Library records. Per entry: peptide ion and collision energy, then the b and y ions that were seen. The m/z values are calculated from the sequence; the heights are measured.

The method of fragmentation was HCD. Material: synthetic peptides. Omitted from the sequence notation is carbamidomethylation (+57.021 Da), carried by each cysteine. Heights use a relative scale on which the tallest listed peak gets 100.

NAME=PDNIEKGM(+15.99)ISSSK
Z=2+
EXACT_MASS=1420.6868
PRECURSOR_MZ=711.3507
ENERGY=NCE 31
           peak_mz  RelativeIntensity              label
           147.113                 40                 y1
           213.087                 40                 b2
           234.145                 33                 y2
           321.177                 37                 y3
           327.130                100                 b3
           408.209                 40                 y4
           440.214                 47                 b4
           569.257                 37                 b5
           594.782                 10              b11^2
           605.311                 80              y11^2
           662.824                 53              y12^2
           725.350                 63                 y7
           853.445                 43                 y8
           901.408                 13                 b8
           982.487                 67                 y9
          1188.557                 13                b11

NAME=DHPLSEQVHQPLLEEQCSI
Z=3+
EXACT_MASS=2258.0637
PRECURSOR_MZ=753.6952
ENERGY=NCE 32
           peak_mz  RelativeIntensity              label
           110.071                  5         immonium H
           132.102                 14                 y1
           219.134                 41                 y2
           253.093                100                 b2
           350.146                  4                 b3
           379.165                 21                 y3
           463.230                  7                 b4
           522.249                  6               b9^2
           550.262                  3                 b5
           586.278                 29              b10^2
           634.805                  9              b11^2
           679.305                  3                 b6
           691.347                 53              b12^2
           747.889                 40              b13^2
           807.363                  6                 b7
           812.410                 49              b14^2
           876.931                 28              b15^2
           906.432                  8                 b8
           940.961                 13              b16^2
          1043.490                  8                 b9
          1171.549                 14                b10

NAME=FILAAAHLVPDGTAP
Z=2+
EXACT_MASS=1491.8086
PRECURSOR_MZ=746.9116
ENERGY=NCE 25
           peak_mz  RelativeIntensity              label
           116.071                 43                 y1
           187.108                 17                 y2
           261.160                  9                 b2
           374.244                  3                 b3
           557.257                 34                 y6
           603.338                  4              b12^2
           653.861                  7              b13^2
           837.498                 14                 b8
           936.567                100                 b9
          1306.715                 11                b13
          1377.753                 18                b14

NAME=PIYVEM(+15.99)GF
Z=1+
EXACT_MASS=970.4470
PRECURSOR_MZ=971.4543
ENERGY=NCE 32
           peak_mz  RelativeIntensity              label
           166.086                  1                 y1
           211.144                 57                 b2
           223.108                 10                 y2
           370.143                 18                 y3
           374.207                100                 b3
           473.276                 23                 b4
           499.186                  6                 y4
           598.254                  3                 y5
           602.318                 23                 b5
           749.354                  6                 b6
           761.317                  5                 y6

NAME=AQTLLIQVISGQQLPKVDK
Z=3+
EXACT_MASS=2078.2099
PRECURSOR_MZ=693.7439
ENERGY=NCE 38
           peak_mz  RelativeIntensity              label
           147.113                  8                 y1
           200.103                 51                 b2
           262.140                 17                 y2
           301.151                 23                 b3
           361.208                 15                 y3
           414.235                  5                 b4
           489.303                  7                 y4
           506.793                  1               y9^2
           527.319                  4                 b5
           550.309                  6              y10^2
           586.356                100                 y5
           606.851                  2              y11^2
           640.403                  1                 b6
           656.385                  1              y12^2
           699.440                 17                 y6
           776.956                  1              y14^2
           827.499                  7                 y7
          1012.579                 14                 y9
          1099.611                 35                y10
          1212.695                 21                y11
          1311.763                 12                y12
          1439.822                  5                y13

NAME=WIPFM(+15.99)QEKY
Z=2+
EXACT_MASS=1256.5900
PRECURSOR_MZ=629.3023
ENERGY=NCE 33
           peak_mz  RelativeIntensity              label
           182.081                 10                 y1
           300.171                 15                 b2
           310.176                  9                 y2
           431.194                  2               y6^2
           439.219                  5                 y3
           479.721                 49               y7^2
           536.263                  1               y8^2
           567.277                  8                 y4
           714.313                 16                 y5
           861.381                 16                 y6
           958.434                100                 y7
          1071.518                  2                 y8